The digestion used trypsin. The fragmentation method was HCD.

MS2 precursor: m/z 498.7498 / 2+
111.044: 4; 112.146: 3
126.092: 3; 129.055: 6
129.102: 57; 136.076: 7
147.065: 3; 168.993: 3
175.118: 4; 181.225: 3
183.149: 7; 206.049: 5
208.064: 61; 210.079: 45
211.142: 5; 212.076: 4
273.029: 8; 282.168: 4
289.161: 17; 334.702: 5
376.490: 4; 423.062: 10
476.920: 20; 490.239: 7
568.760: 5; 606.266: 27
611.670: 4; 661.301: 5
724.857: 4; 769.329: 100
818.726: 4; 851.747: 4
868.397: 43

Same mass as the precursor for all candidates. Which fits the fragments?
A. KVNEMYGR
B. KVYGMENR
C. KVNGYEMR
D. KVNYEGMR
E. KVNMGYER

B - KVYGMENR. Tally of matched b and y ions: 3 for A, 5 for B, 3 for C, 3 for D and 3 for E.

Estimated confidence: secure, 99%
Annotated peaks: 136.076 = imm(Y); 175.118 = y1; 211.142 = b2-NH3; 289.161 = y2; 490.239 = precursor-NH3^2; 606.266 = y5; 769.329 = y6; 868.397 = y7